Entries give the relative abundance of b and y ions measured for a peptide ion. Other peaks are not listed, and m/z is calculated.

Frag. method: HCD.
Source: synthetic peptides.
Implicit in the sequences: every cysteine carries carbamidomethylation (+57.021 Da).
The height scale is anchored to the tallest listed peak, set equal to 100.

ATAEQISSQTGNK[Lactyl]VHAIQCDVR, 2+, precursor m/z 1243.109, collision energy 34
```
* 173.092 (13) b(2)
* 175.119 (34) y(1)
* 274.187 (100) y(2)
* 373.172 (29) b(4)
* 389.214 (11) y(3)
* 501.230 (23) b(5)
```

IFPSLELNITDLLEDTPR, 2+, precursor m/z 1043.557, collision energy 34
```
* 175.119 (12) y(1)
* 261.160 (15) b(2)
* 272.172 (17) y(2)
* 358.213 (18) b(3)
* 373.219 (58) y(3)
* 488.246 (19) y(4)
* 617.289 (13) y(5)
* 687.371 (6) b(6)
* 730.373 (16) y(6)
* 843.457 (40) y(7)
* 913.481 (6) y(16)^2
* 958.484 (22) y(8)
* 1059.532 (100) y(9)
* 1172.616 (47) y(10)
* 1286.659 (73) y(11)
* 1399.743 (58) y(12)
* 1528.785 (36) y(13)
* 1641.869 (13) y(14)
* 1728.901 (11) y(15)
* 1825.954 (18) y(16)
```

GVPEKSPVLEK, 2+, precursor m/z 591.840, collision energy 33
```
* 147.113 (14) y(1)
* 157.097 (4) b(2)
* 254.150 (1) b(3)
* 276.155 (13) y(2)
* 348.190 (1) b(7)^2
* 383.193 (1) b(4)
* 389.239 (8) y(3)
* 513.795 (100) y(9)^2
* 695.372 (1) b(7)
* 800.488 (62) y(7)
* 929.530 (46) y(8)
* 1026.583 (19) y(9)
```

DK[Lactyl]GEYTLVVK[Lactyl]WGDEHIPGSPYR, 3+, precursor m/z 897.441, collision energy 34
```
* 175.119 (20) y(1)
* 316.150 (23) b(2)
* 373.172 (19) b(3)
* 435.235 (9) y(3)
* 502.214 (10) b(4)
* 522.267 (16) y(4)
* 579.289 (4) y(5)
* 676.341 (100) y(6)
* 789.425 (9) y(7)
* 807.389 (7) y(13)^2
* 879.409 (4) b(7)
* 906.457 (4) y(15)^2
* 926.484 (4) y(8)
* 1055.527 (11) y(9)
* 1056.518 (8) b(17)^2
* 1170.554 (6) y(10)
* 1227.575 (24) y(11)
* 1413.655 (33) y(12)
* 1613.771 (15) y(13)
* 1712.839 (8) y(14)
* 1811.907 (5) y(15)
```

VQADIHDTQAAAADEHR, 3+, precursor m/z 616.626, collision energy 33
```
* 175.119 (44) y(1)
* 221.114 (3) y(3)^2
* 228.134 (72) b(2)
* 278.627 (4) y(4)^2
* 299.171 (9) b(3)
* 312.178 (49) y(2)
* 314.146 (6) y(5)^2
* 349.664 (13) y(6)^2
* 385.183 (12) y(7)^2
* 414.198 (4) b(4)
* 440.712 (6) b(8)^2
* 441.220 (46) y(3)
* 504.741 (17) b(9)^2
* 540.259 (16) b(10)^2
* 556.247 (39) y(4)
* 575.778 (4) b(11)^2
* 627.284 (78) y(5)
* 661.298 (56) y(12)^2
* 698.322 (100) y(6)
* 717.840 (37) y(13)^2
* 769.359 (76) y(7)
* 775.353 (14) y(14)^2
* 779.368 (4) b(7)
* 810.872 (81) y(15)^2
* 840.396 (64) y(8)
* 874.901 (13) y(16)^2
* 880.416 (12) b(8)
* 968.454 (19) y(9)
* 1008.474 (10) b(9)
* 1069.502 (37) y(10)
* 1079.512 (10) b(10)
* 1150.549 (4) b(11)
* 1184.529 (52) y(11)
* 1321.588 (8) y(12)
```

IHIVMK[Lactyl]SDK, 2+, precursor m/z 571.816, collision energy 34
```
* 147.113 (35) y(1)
* 251.150 (100) b(2)
* 262.140 (4) y(2)
* 349.172 (16) y(3)
* 364.234 (28) b(3)
* 463.303 (3) b(4)
* 515.273 (66) y(8)^2
* 549.288 (16) y(4)
* 680.328 (27) y(5)
* 779.397 (72) y(6)
* 892.481 (93) y(7)
* 1029.540 (7) y(8)
```

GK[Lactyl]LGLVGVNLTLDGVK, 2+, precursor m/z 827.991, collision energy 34
```
* 147.113 (10) y(1)
* 258.145 (98) b(2)
* 303.203 (19) y(3)
* 371.229 (25) b(3)
* 418.230 (14) y(4)
* 428.250 (28) b(4)
* 531.314 (14) y(5)
* 541.334 (14) b(5)
* 632.361 (21) y(6)
* 640.403 (3) b(6)
* 697.424 (3) b(7)
* 745.445 (10) y(7)
* 859.488 (27) y(8)
* 958.557 (12) y(9)
* 1015.578 (100) y(10)
* 1114.647 (61) y(11)
* 1227.731 (11) y(12)
* 1284.752 (34) y(13)
* 1397.836 (21) y(14)
```

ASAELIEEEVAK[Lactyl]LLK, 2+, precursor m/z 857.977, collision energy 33
```
* 147.113 (17) y(1)
* 159.076 (17) b(2)
* 230.114 (9) b(3)
* 260.197 (13) y(2)
* 359.156 (44) b(4)
* 373.281 (23) y(3)
* 472.240 (35) b(5)
* 573.397 (31) y(4)
* 585.324 (6) b(6)
* 644.434 (31) y(5)
* 714.367 (3) b(7)
* 743.503 (17) y(6)
* 843.409 (2) b(8)
* 872.545 (24) y(7)
* 972.452 (2) b(9)
* 1001.588 (43) y(8)
* 1071.520 (2) b(10)
* 1130.630 (100) y(9)
* 1142.558 (2) b(11)
* 1243.714 (68) y(10)
* 1356.798 (25) y(11)
* 1485.841 (4) y(12)
* 1556.878 (2) y(13)
```

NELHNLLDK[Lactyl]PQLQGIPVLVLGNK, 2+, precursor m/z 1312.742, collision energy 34
```
* 147.113 (17) y(1)
* 244.093 (17) b(2)
* 261.156 (15) y(2)
* 318.177 (26) y(3)
* 357.177 (12) b(3)
* 431.261 (47) y(4)
* 494.236 (22) b(4)
* 530.330 (23) y(5)
* 608.279 (45) b(5)
* 643.414 (24) y(6)
* 721.363 (51) b(6)
* 834.447 (18) b(7)
* 836.936 (11) b(14)^2
* 839.535 (100) y(8)
* 949.474 (36) b(8)
* 1009.640 (11) y(10)
* 1149.590 (53) b(9)
* 1475.894 (21) y(14)
* 1785.949 (12) b(15)
```

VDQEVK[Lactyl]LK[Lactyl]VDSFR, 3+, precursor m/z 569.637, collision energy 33
```
* 175.119 (52) y(1)
* 215.103 (10) b(2)
* 312.161 (7) y(5)^2
* 322.187 (5) y(2)
* 343.161 (15) b(3)
* 409.219 (45) y(3)
* 412.219 (3) y(6)^2
* 472.204 (26) b(4)
* 524.246 (72) y(4)
* 571.272 (14) b(5)
* 623.315 (100) y(5)
* 771.388 (12) b(6)
* 823.431 (64) y(6)
* 884.472 (9) b(7)
* 936.515 (41) y(7)
* 1136.631 (12) y(8)
```

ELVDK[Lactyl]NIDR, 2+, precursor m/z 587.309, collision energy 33
```
* 175.119 (47) y(1)
* 243.134 (33) b(2)
* 290.146 (16) y(2)
* 359.198 (4) y(5)^2
* 403.230 (13) y(3)
* 416.712 (6) y(6)^2
* 466.246 (4) y(7)^2
* 500.253 (6) b(8)^2
* 517.273 (40) y(4)
* 717.389 (44) y(5)
* 832.416 (100) y(6)
* 931.484 (65) y(7)
```

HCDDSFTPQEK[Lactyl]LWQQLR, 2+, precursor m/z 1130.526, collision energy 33
```
* 175.119 (16) y(1)
* 288.203 (5) y(2)
* 416.262 (7) y(3)
* 544.320 (9) y(4)
* 730.399 (15) y(5)
* 843.484 (11) y(6)
* 1043.600 (13) y(7)
* 1172.642 (7) y(8)
* 1300.701 (4) y(9)
* 1397.754 (100) y(10)
* 1498.801 (26) y(11)
* 1645.870 (11) y(12)
* 1732.902 (10) y(13)
* 1847.929 (8) y(14)
* 1962.956 (12) y(15)
```